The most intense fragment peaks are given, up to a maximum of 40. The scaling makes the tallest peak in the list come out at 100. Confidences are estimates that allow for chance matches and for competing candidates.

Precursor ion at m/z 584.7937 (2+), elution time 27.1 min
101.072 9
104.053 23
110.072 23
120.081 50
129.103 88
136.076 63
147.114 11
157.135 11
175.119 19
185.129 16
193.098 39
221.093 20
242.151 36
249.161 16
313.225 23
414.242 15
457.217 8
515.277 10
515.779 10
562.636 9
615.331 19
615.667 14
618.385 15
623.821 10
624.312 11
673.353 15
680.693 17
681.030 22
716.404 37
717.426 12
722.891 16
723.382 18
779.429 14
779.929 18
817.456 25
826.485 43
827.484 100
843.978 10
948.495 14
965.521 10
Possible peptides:
* GYMTPDMIIK (prob. 0.90)
Molecular formula: C52H85N11O15S2
Precursor error: +5.2 ppm
Matched intensity: 35%
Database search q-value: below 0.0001
Taxon: Acididesulfobacillus acetoxydans
Observed mass: 1167.573 Da
Order not shown by the fragments: G1-Y2, P5-I9
Peak labels: y(1) = 147.114 | y(6) = 716.404 | y(7) = 817.456 | y(8) = 948.495 | b(2) = 221.093 | y(1)-H2O = 129.103 | a(2) = 193.098 | PDMI internal = 457.217 | immonium M = 104.053 | immonium Y = 136.076

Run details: Species sampled: Acididesulfobacillus acetoxydans. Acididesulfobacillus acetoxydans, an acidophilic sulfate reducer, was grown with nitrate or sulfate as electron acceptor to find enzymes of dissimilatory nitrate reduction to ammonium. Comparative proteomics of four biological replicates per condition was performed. Sample conditions: strain: DSM 29876; material: cells; medium: anoxic basal medium with glycerol and yeast extract; time: mid-exponential phase; treatment: nitrate as electron acceptor (20 mM nitrate). Enzymatic digestion was performed using trypsin. Tandem mass spectra were obtained on Orbitrap Exploris 480 by means of HCD fragmentation.